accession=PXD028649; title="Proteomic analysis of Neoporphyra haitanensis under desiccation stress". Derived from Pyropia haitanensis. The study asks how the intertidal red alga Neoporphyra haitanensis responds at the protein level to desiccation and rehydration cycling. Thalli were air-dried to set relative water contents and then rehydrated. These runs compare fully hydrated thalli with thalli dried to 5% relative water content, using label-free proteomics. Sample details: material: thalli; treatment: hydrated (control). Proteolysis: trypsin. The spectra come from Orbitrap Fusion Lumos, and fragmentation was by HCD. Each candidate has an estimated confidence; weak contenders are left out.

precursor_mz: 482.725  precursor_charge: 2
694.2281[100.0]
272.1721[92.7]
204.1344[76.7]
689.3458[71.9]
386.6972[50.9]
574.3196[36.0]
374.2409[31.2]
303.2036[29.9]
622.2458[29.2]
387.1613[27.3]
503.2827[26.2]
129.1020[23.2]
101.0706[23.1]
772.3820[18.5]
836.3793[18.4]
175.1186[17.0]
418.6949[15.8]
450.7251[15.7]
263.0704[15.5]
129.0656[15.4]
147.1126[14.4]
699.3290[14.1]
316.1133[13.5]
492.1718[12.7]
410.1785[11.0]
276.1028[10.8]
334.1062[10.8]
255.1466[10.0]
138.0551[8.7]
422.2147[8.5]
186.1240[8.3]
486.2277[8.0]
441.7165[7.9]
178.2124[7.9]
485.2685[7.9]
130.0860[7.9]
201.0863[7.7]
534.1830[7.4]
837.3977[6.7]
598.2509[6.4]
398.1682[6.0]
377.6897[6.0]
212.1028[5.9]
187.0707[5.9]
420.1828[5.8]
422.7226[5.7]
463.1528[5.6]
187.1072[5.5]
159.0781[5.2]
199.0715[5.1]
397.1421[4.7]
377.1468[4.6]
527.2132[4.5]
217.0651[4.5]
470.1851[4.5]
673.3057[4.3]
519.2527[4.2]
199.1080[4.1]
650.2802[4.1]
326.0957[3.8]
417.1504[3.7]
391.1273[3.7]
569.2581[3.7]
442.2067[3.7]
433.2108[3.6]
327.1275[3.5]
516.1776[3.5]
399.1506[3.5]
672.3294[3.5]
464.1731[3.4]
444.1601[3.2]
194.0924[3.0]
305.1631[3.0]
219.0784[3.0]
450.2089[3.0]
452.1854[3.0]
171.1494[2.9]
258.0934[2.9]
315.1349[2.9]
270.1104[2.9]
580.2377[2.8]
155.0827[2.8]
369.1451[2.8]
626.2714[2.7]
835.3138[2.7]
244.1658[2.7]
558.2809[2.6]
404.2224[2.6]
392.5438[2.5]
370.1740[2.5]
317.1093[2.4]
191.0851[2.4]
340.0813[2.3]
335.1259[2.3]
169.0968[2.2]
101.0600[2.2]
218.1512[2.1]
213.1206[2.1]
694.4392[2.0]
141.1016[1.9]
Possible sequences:
#1 GAM[Oxidation]DAEAVGK (prob. 99%)
Chemical formula: C38H65N11O16S
Bonds covered: 8 of 9
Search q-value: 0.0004
From protein: Uncharacterized protein (I4F81_008004, A0ACC3C6T6)
Location: 160-169
Order not fixed by the main ion series: G1-A2
Marked peaks: 101.07 [a2] | 129.07 [b2] | 129.10 [y1-H2O] | 130.09 [y1-NH3] | 147.11 [y1] | 186.12 [y2-H2O] | 187.11 [y2-NH3] | 204.13 [y2] | 212.10 [b3-CH4SO] | 258.09 [b3-H2O] | 276.10 [b3] | 303.20 [y3] | 316.11 [DAE internal] | 327.13 [b4-CH4SO] | 334.11 [AM[Oxidation]D internal] | 374.24 [y4] | 386.70 [y8-CH4SO^2+] | 391.13 [b4] | 398.17 [b5-CH4SO] | 410.18 [y8-NH3^2+] | 418.69 [y8^2+] | 444.16 [b5-H2O] | 450.73 [p-CH4SO^2+] | 463.15 [M[Oxidation]DAE internal] | 485.27 [y5-H2O] | 503.28 [y5] | 527.21 [b6-CH4SO] | 574.32 [y6] | 598.25 [b7-CH4SO] | 689.35 [y7] | 772.38 [y8-CH4SO] | 836.38 [y8]